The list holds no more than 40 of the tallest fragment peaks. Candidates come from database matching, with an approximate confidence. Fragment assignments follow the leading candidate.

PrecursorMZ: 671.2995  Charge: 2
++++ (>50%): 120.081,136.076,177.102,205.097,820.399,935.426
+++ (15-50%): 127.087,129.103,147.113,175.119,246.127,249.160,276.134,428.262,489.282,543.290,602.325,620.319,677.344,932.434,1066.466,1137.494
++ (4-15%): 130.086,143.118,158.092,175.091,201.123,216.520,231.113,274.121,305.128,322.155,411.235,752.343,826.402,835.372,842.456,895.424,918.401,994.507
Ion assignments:
- 120.081: imm. F
- 158.092: y1-NH3
- 175.119: y1
- 177.102: a2
- 205.097: b2
- 276.134: b3
- 489.282: y4
- 620.319: y5
- 677.344: y6
- 820.399: y7
- 918.401: y8-NH3
- 935.426: y8
- 1066.466: y9
- 1137.494: y10
ID: GFAMDE[Methyl]GMSQVR
Assignment confidence: 90%
Chemical formula: C55H88N16O19S2; Precursor mass error: -0.6 ppm; Explained intensity: 58%; Bonds covered: 8 of 11; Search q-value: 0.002; Measured neutral mass: 1340.584 Da

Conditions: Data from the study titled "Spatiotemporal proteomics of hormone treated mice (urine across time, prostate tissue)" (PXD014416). Organism: Mus musculus. Recorded for this sample: material: prostate; treatment: untreated; time: 8 weeks. The proteins had been digested by trypsin. Mass spectrometer Q Exactive, fragmentation HCD.